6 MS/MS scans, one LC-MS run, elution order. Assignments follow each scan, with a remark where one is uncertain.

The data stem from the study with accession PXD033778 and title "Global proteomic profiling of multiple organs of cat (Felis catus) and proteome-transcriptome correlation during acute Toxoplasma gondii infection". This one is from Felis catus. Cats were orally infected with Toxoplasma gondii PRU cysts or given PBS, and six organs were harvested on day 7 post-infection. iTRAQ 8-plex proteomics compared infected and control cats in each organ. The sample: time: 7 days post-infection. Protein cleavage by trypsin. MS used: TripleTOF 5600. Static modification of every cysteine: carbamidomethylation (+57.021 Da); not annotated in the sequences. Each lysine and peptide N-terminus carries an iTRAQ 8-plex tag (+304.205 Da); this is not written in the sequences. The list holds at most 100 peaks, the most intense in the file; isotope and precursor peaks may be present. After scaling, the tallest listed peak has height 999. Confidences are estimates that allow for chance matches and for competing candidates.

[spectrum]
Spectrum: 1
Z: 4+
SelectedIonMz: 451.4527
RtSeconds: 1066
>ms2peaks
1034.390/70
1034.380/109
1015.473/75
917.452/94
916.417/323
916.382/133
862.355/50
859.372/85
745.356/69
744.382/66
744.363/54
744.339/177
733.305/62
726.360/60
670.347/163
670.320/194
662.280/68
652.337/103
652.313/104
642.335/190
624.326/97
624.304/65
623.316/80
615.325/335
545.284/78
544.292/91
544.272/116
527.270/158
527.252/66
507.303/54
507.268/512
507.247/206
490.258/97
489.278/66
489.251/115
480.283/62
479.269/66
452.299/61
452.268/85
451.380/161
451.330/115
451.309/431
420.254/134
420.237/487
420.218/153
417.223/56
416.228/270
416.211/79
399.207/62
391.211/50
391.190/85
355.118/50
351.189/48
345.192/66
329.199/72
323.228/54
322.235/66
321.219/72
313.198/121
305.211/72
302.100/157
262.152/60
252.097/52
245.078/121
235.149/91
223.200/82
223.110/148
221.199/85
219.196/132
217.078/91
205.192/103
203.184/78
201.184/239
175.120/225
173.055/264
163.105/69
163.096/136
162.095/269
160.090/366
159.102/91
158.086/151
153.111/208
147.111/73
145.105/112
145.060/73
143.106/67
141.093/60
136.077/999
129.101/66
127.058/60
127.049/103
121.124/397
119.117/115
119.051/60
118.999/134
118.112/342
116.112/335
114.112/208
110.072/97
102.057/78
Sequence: unassigned

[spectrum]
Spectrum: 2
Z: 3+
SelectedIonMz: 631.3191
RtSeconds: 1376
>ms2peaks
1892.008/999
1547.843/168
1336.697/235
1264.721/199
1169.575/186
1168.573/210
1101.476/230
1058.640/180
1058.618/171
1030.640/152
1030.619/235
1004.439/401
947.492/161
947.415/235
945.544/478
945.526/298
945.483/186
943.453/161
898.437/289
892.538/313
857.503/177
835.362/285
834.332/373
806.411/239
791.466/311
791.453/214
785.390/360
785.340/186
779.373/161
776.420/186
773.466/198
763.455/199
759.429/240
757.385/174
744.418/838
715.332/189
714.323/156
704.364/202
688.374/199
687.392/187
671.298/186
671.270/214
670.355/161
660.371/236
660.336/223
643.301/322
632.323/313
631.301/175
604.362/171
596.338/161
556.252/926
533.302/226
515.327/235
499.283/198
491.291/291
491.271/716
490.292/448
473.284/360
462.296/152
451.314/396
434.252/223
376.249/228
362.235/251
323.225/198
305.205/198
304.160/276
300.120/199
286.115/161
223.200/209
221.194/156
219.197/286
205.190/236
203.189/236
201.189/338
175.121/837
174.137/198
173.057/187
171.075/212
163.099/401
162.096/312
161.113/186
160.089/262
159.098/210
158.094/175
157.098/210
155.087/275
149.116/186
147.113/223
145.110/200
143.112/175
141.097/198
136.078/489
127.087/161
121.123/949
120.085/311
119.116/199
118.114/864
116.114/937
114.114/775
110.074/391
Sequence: RAATSPGIYDMSYR, 70%
Marked peaks:
reporter 114.114
reporter 116.114
reporter 118.114
reporter 119.116
Imm-Y 136.078
y1-17 158.094
y1 175.121
b7^2+ 473.284
b2-17 515.327
y4 556.252
b10-17^2+ 660.336
y5 671.270
b4-17 687.392
b5-18 773.466
b5 791.466
y6 834.332
b7 945.544
y7 947.415
y8 1004.439
a8 1030.619
b8 1058.618
y9 1101.476
b10 1336.697

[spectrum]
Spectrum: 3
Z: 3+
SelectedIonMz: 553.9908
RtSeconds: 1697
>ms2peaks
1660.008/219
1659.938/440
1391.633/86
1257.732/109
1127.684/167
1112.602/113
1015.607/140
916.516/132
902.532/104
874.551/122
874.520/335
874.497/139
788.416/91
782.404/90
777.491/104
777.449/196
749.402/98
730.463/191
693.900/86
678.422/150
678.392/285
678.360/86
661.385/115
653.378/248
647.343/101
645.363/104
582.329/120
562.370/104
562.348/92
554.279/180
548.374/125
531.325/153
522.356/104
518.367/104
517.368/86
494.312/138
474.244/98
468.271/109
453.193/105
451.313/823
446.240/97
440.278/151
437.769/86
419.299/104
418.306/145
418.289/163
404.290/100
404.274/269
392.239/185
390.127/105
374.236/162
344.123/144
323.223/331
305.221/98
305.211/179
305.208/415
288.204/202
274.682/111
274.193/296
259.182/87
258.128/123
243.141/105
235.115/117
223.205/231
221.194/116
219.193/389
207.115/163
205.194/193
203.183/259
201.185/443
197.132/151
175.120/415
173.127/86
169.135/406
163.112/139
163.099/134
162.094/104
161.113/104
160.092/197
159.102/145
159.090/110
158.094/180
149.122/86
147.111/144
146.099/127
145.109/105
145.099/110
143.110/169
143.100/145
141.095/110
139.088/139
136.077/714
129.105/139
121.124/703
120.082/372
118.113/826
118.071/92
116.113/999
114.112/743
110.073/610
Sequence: SRPVASILEEVR, 60%
Marked peaks:
reporter 114.112
reporter 116.113
reporter 118.113
y1-17 158.094
y1 175.120
y4-17^2+ 258.128
whole tag 305.211
b1 392.239
b2-17 531.325
y5 645.363
b10^2+ 693.900
b6 902.532
y8 916.516
b7 1015.607
b9 1257.732

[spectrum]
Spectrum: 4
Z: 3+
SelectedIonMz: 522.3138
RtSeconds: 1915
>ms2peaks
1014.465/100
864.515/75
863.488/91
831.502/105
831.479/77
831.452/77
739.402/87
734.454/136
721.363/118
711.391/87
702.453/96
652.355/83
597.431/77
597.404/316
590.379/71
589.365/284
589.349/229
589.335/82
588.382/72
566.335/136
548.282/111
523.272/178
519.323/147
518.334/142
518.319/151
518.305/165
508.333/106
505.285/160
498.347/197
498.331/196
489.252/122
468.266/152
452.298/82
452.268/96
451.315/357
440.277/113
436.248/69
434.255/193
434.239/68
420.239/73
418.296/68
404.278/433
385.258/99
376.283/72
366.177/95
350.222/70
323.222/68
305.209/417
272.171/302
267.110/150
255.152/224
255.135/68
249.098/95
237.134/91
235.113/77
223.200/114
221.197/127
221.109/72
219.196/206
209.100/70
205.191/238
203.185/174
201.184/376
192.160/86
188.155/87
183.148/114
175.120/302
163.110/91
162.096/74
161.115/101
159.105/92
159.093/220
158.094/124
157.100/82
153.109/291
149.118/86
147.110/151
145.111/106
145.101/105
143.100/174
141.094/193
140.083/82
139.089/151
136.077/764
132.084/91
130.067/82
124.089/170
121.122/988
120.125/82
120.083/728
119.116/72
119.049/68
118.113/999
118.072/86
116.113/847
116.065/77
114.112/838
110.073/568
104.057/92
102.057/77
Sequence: none found

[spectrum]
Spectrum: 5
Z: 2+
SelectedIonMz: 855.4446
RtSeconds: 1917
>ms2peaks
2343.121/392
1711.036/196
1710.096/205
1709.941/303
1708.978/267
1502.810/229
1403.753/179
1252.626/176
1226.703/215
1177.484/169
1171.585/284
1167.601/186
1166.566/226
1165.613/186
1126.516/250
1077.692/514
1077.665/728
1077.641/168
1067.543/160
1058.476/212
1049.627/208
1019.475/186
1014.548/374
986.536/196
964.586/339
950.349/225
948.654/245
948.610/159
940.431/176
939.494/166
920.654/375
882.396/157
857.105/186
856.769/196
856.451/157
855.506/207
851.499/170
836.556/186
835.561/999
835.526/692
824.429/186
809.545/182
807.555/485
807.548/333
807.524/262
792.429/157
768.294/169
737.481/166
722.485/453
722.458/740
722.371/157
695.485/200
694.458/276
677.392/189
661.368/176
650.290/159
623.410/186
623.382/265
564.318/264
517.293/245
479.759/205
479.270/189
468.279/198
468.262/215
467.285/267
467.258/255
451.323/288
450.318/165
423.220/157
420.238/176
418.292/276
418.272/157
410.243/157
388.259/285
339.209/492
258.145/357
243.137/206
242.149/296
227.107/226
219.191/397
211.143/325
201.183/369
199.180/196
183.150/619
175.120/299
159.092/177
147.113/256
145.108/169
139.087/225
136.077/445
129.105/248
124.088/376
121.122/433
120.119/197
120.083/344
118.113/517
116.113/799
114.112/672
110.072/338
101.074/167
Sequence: none found

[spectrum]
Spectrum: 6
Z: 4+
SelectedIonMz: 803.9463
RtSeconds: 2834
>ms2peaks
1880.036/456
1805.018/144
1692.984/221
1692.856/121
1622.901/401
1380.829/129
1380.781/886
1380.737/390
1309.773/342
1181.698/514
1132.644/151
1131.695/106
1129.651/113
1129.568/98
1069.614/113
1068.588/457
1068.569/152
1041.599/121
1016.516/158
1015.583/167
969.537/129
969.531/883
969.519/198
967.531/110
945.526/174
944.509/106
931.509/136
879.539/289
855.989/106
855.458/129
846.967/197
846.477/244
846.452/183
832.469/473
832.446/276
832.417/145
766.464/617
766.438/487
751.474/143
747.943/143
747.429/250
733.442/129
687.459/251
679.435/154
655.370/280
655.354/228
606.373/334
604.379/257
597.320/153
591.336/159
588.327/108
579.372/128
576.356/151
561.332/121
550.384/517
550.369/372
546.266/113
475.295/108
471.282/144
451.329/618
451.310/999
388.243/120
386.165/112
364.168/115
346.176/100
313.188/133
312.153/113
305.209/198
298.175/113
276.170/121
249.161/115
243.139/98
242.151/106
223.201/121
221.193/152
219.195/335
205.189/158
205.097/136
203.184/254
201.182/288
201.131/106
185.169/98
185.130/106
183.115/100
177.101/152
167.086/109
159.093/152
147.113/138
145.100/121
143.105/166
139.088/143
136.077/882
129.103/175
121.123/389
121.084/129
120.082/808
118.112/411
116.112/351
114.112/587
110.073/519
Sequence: not identified